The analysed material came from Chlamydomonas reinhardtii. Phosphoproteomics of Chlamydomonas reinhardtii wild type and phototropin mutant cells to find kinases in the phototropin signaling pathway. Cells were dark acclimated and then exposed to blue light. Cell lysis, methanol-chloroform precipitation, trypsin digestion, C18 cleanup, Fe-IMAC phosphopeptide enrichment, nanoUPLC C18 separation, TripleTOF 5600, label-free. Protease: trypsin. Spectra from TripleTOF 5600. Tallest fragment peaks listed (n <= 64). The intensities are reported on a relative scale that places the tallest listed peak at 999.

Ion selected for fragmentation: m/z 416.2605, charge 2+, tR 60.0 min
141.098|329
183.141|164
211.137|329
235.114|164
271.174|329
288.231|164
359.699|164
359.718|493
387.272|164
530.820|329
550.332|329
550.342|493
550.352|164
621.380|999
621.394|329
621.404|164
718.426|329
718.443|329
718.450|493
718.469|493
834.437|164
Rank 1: LPAYVLR - very high
Chemical formula: C40H66N10O9
Calculated monoisotopic mass: 830.5014 Da
Mass error: +6.0 ppm
Matched intensity: 38%
From protein: Uncharacterized protein (CHLRE_06g257300v5, A0A2K3DME4)
Location: 278-284
Protein's organism: Chlamydomonas reinhardtii
Observed mass: 830.506 Da
Peaks accounted for: 271.174 [y2-NH3], 359.718 [y6++], 387.272 [y3], 550.332 [y4], 621.380 [y5], 718.426 [y6]